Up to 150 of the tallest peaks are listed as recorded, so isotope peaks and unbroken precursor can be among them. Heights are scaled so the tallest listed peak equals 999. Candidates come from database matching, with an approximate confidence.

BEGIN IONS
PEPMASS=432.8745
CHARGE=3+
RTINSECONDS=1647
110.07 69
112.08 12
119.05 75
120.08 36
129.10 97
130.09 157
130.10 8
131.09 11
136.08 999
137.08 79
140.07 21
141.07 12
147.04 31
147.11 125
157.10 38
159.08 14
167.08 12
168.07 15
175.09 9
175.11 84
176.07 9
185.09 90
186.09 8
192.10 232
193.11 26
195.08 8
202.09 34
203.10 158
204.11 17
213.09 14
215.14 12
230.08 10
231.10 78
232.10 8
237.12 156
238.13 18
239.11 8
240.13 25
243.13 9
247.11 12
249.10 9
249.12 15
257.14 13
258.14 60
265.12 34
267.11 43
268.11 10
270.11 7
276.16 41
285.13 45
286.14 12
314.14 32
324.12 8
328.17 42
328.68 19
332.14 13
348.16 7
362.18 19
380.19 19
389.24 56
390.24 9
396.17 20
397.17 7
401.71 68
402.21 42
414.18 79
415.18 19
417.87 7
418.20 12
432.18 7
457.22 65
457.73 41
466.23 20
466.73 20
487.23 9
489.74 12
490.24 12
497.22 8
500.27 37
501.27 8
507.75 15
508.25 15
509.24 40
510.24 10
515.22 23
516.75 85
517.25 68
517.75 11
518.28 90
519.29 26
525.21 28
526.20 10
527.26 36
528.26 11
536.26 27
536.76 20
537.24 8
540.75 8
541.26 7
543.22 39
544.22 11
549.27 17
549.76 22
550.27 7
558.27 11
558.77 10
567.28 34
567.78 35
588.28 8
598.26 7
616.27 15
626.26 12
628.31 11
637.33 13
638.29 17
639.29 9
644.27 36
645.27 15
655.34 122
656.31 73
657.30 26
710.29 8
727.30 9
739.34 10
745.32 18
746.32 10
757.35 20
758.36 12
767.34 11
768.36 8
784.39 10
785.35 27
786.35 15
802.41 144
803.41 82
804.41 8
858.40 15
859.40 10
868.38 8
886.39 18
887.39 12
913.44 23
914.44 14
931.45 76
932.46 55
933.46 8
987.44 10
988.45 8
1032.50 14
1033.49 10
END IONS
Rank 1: YTTEFHELEK
Reliability: 0.99
Lower-ranked matches: none close
Molecular formula: C59H85N13O20; Calculated monoisotopic mass: 1295.6034 Da; Intensity explained: 76%; Precursor neutral mass: 1295.602 Da
Assigned peaks: 110.07 (immonium H), 120.08 (immonium F), 129.10 (y1-H2O), 130.09 (y1-NH3), 130.10 (y1-H2O M+1), 131.09 (y1-NH3 M+1), 136.08 (immonium Y), 137.08 (immonium Y M+1), 147.11 (y1), 175.11 (int TT-CO), 185.09 (int TT-H2O), 186.09 (int TT-H2O M+1), 203.10 (int TT), 204.11 (int TT M+1), 213.09 (int TE-H2O), 215.14 (int EL-CO), 231.10 (int TE), 232.10 (int TE M+1), 237.12 (a2), 238.13 (a2 M+1), 239.11 (int HE-CO), 243.13 (int EL), 247.11 (b2-H2O), 249.10 (int HE-H2O), 257.14 (int FH-CO), 258.14 (y2-H2O), 265.12 (b2), 267.11 (int HE), 268.11 (int HE M+1), 276.16 (y2), 285.13 (int FH), 286.14 (int FH M+1), 314.14 (int TTE-H2O), 328.17 (y5++), 328.68 (y5++ M+1), 332.14 (int TTE), 348.16 (b3-H2O), 362.18 (int HEL-H2O), 380.19 (int HEL), 389.24 (y3), 390.24 (y3 M+1), 396.17 (int EFH-H2O), 397.17 (int EFH-H2O M+1), 401.71 (y6++), 402.21 (y6++ M+1), 414.18 (int EFH), 415.18 (int EFH M+1), 457.22 (y7-H2O++), 457.73 (y7-H2O++ M+1), 466.23 (y7++), 466.73 (y7++ M+1), 500.27 (y4-H2O), 501.27 (y4-H2O M+1), 507.75 (y8-H2O++), 508.25 (y8-H2O++ M+1), 509.24 (int HELE), 510.24 (int HELE M+1), 515.22 (int TEFH), 516.75 (y8++), 517.25 (y8++ M+1), 517.75 (y8++ M+2), 518.28 (y4), 519.29 (y4 M+1), 527.26 (int FHEL), 528.26 (int FHEL M+1), 543.22 (int EFHE), 544.22 (int EFHE M+1), 558.27 (y9-H2O++), 558.77 (y9-H2O++ M+1), 567.28 (y9++), 567.78 (y9++ M+1), 637.33 (y5-H2O), 655.34 (y5), 802.41 (y6), 803.41 (y6 M+1), 913.44 (y7-H2O), 914.44 (y7-H2O M+1), 931.45 (y7), 932.46 (y7 M+1), 933.46 (y7 M+2), 1032.50 (y8)

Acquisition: Sample details: run type: standard. The spectra were recorded with HCD fragmentation. Source: synthetic peptides.